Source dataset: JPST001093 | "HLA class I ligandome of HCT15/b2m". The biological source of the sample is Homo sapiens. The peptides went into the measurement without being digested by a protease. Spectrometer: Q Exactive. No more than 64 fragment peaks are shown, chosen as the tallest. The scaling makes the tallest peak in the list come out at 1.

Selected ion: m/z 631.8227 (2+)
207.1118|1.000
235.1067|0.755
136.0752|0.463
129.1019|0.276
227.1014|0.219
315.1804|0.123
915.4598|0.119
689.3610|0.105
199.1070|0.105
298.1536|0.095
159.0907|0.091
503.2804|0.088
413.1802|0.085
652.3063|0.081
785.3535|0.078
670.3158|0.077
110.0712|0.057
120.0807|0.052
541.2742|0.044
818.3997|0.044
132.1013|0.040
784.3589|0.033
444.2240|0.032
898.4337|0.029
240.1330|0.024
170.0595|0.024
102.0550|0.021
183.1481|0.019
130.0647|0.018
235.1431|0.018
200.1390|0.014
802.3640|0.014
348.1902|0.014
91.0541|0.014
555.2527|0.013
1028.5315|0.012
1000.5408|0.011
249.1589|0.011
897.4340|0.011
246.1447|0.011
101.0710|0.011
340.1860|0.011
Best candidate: AYLPEWKENI
Conf.: very strong
Mods: none; Elemental formula: C60H87N13O17; Calculated monoisotopic mass: 1261.6343 Da; Precursor mass error: -2.7 ppm; Explained intensity: 81%; Backbone bonds with an ion: 7 of 9; Neutral mass: 1261.631 Da; Order not fixed by the main ion series: A1-Y2, K7-E8
Matched peaks:
207.1118|1.000 = a2
235.1067|0.755 = b2
136.0752|0.463 = imm Y
129.1019|0.276 = unassigned
227.1014|0.219 = int(PE)
315.1804|0.123 = int(WK)
915.4598|0.119 = y7
689.3610|0.105 = y5
199.1070|0.105 = int(PE-CO)
298.1536|0.095 = unassigned
159.0907|0.091 = imm W
503.2804|0.088 = y4
413.1802|0.085 = int(PEW)
652.3063|0.081 = unassigned
785.3535|0.078 = unassigned
670.3158|0.077 = int(PEWKE)
110.0712|0.057 = unassigned
120.0807|0.052 = unassigned
541.2742|0.044 = int(PEWK)
818.3997|0.044 = y6
132.1013|0.040 = y1
784.3589|0.033 = int(PEWKEN)
444.2240|0.032 = int(EWK)
898.4337|0.029 = y7-NH3
240.1330|0.024 = unassigned
170.0595|0.024 = unassigned
102.0550|0.021 = imm E
183.1481|0.019 = unassigned
130.0647|0.018 = unassigned
235.1431|0.018 = unassigned
200.1390|0.014 = unassigned
802.3640|0.014 = unassigned
348.1902|0.014 = b3
91.0541|0.014 = unassigned
555.2527|0.013 = unassigned
1028.5315|0.012 = y8
1000.5408|0.011 = unassigned
249.1589|0.011 = unassigned
897.4340|0.011 = y7-H2O
246.1447|0.011 = y2
101.0710|0.011 = unassigned
340.1860|0.011 = int(LPE)